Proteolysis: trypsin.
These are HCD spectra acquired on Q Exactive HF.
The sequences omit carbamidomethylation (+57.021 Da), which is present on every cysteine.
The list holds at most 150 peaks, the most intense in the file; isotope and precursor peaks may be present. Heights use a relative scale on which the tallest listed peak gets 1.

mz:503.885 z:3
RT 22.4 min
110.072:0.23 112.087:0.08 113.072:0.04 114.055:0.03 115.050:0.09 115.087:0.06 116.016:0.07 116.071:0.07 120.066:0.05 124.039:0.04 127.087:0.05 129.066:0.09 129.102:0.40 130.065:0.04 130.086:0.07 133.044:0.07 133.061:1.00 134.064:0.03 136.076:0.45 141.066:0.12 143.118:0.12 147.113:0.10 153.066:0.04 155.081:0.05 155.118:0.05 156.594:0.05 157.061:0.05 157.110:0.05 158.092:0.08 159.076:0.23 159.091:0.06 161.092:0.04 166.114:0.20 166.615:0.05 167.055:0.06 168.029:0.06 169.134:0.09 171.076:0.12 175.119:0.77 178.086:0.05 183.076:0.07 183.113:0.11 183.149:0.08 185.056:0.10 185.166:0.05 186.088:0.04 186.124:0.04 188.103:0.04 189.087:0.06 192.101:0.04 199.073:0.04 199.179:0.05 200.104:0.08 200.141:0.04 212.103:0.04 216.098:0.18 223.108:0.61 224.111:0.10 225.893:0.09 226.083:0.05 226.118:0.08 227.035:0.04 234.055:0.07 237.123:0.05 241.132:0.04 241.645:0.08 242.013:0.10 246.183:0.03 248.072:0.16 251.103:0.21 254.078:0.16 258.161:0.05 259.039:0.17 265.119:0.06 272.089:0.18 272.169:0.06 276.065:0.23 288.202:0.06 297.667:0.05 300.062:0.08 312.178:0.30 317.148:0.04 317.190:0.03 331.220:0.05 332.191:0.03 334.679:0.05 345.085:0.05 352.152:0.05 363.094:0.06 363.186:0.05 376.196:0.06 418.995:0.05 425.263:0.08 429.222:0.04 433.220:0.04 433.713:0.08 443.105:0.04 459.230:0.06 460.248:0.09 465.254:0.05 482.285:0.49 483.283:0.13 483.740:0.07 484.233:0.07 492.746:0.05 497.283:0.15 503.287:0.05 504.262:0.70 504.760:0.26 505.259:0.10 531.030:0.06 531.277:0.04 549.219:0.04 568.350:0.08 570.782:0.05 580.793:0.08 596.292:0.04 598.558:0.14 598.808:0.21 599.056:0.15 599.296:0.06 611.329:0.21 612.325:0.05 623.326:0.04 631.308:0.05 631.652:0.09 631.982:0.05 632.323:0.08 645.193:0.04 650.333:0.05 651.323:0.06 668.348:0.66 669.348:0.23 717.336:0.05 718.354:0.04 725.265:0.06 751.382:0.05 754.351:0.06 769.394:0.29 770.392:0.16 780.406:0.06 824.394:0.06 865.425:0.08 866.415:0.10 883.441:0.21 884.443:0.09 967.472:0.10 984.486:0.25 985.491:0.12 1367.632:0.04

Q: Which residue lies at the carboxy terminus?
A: Arginine, i.e. R.

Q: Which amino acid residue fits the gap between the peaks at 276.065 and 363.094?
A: The gap amounts to 87.029; the matching residue is serine (S) at residue mass 87.032.

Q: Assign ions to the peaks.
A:
175.119 → y1
312.178 → y2
156.594 → y2(2+)
425.263 → y3
482.285 → y4
241.645 → y4(2+)
611.329 → y5
668.348 → y6
334.679 → y6(2+)
769.394 → y7
883.441 → y8
984.486 → y9
492.746 → y9(2+)
276.065 → b2
363.094 → b3
157.110 → y1-18
158.092 → y1-17
465.254 → y4-17
650.333 → y6-18
651.323 → y6-17
751.382 → y7-18
376.196 → y7-18(2+)
865.425 → y8-18
866.415 → y8-17
433.220 → y8-18(2+)
433.713 → y8-17(2+)
967.472 → y9-17
483.740 → y9-18(2+)
484.233 → y9-17(2+)
345.085 → b3-18
248.072 → a2
141.066 → int. TG-18
159.076 → int. TG
188.103 → int. TN-28
216.098 → int. TN
223.108 → int. SY-28
237.123 → int. YT-28
251.103 → int. SY
265.119 → int. YT
317.148 → int. TNT
352.152 → int. SYT
110.072 → imm(H)
112.087 → imm(R-17)
133.044 → imm(C(cam))
136.076 → imm(Y)
224.111 → int. SY-28 M+1
483.283 → y4 M+1
669.348 → y6 M+1
770.392 → y7 M+1
884.443 → y8 M+1
985.491 → y9 M+1

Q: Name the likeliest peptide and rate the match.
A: DCSYTNTGEGLHR (99%)

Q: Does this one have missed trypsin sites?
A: No site was missed.